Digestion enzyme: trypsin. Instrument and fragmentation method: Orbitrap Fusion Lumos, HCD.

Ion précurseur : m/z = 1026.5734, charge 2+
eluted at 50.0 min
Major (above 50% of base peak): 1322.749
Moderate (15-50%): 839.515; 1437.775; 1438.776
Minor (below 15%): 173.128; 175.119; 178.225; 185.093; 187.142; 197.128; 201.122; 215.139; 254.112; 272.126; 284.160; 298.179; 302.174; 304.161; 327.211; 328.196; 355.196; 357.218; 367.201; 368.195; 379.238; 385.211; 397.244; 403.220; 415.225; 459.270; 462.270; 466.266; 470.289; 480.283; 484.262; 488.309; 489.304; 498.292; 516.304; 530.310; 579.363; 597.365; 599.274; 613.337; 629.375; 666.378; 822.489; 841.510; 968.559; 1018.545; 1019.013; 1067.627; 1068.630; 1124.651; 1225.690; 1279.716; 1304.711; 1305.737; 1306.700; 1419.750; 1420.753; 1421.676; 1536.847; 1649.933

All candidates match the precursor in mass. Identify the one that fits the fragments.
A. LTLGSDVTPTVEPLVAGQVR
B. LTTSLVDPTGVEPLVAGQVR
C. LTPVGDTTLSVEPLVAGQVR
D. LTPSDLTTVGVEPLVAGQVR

The answer is B. Series b and y, matched ions: 8 for A, 16 for B, 8 for C and 9 for D.

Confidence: 99%
Peak identities: [(1322.749, "y13"), (1438.776, "y14 M+1"), (1437.775, "y14"), (839.515, "y8"), (1536.847, "y15"), (968.559, "y9"), (385.211, "b4-H2O"), (1124.651, "y11"), (1225.690, "y12"), (530.310, "y5"), (403.220, "b4"), (284.160, "int(TSL-H2O)"), (516.304, "b5"), (498.292, "b5-H2O"), (175.119, "y1"), (298.179, "b3-H2O"), (215.139, "b2"), (488.309, "a5"), (459.270, "y4"), (1420.753, "y14-NH3"), (597.365, "b6-H2O"), (1067.627, "y10"), (302.174, "int(TSL)"), (201.122, "int(SL)"), (629.375, "y6"), (1649.933, "y16"), (197.128, "b2-H2O"), (173.128, "int(SL-CO)"), (187.142, "a2"), (822.489, "y8-NH3")]